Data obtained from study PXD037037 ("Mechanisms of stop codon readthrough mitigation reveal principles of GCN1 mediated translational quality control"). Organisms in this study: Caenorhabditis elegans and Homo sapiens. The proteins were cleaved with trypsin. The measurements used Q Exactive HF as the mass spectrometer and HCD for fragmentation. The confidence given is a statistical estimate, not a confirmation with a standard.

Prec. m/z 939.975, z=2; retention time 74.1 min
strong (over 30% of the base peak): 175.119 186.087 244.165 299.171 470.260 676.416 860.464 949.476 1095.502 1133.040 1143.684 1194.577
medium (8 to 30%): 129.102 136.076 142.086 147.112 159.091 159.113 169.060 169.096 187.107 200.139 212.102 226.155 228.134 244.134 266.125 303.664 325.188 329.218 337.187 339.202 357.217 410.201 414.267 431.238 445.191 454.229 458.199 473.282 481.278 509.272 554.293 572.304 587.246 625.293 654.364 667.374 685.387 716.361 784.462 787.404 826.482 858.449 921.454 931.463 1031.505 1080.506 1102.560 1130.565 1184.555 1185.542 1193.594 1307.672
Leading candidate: K[Carboxymethyl]GINTLVTYDM[Oxidation]VPEPK - medium, 75%
Precursor neutral mass: 1877.935 Da
Annotated peaks:
m/z 129.102: y1-H2O
m/z 136.076: imm. Y
m/z 147.112: y1
m/z 159.113: a1
m/z 226.155: y2-H2O
m/z 244.165: y2
m/z 329.218: a3
m/z 339.202: b3-H2O
m/z 357.217: b3
m/z 454.229: b4-NH3
m/z 470.260: y4
m/z 554.293: b5-H2O
m/z 572.304: b5
m/z 667.374: b6-H2O
m/z 685.387: b6
m/z 716.361: y6
m/z 784.462: b7
m/z 931.463: precursor-NH3++
m/z 1031.505: y9-CH4SO
m/z 1095.502: y9
m/z 1130.565: y10-CH4SO
m/z 1194.577: y10
m/z 1307.672: y11